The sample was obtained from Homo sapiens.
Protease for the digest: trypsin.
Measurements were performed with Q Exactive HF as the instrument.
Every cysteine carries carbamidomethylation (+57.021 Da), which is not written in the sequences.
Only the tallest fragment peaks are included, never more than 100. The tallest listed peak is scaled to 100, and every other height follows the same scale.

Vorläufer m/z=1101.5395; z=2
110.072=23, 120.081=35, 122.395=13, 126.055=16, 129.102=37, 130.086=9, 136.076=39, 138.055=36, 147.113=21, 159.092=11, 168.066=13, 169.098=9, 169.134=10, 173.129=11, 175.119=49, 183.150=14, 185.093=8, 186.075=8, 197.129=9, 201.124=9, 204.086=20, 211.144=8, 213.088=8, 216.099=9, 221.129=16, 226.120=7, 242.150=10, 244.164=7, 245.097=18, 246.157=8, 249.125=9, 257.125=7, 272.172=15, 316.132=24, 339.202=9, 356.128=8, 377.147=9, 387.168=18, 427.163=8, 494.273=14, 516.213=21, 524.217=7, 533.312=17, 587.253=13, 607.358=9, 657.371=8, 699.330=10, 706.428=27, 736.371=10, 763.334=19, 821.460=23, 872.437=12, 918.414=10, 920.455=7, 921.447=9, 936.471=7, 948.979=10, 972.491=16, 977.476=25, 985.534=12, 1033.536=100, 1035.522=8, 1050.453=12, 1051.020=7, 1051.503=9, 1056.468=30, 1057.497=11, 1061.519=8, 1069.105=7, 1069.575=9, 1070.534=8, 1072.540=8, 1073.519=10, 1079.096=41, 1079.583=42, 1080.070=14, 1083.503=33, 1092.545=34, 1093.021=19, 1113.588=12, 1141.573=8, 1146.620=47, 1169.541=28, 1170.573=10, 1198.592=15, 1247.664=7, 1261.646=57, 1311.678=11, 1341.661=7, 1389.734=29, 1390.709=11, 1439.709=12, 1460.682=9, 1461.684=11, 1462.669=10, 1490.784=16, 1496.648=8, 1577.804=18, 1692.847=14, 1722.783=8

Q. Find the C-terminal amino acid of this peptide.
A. It is arginine (R).

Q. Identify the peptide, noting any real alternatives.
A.
  TFGGFDSTKDLPDDVITFAR (prob. 0.99)

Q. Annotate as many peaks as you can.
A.
imm F: 120.081
y1+: 175.119
a2+: 221.129
y2+: 246.157
b2+: 249.125
int(GGFD): 377.147
y4+: 494.273
y5+: 607.358
y6+: 706.428
y7+: 821.460
y16++: 920.455
y8+: 936.471
y17++: 948.979
y18++: 977.476
y9+: 1033.536
y19++: 1051.020
b10+: 1056.468
p-H2O++: 1092.545
p-NH3++: 1093.021
y10+: 1146.620
b11+: 1169.541
y11+: 1261.646
y12+: 1389.734
y13+: 1490.784
b14+: 1496.648
y14+: 1577.804
y15+: 1692.847

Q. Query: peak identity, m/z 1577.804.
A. m/z 1577.804 is due to y14+, that is, the last 14 residues (STKDLPDDVITFAR), charge 1+.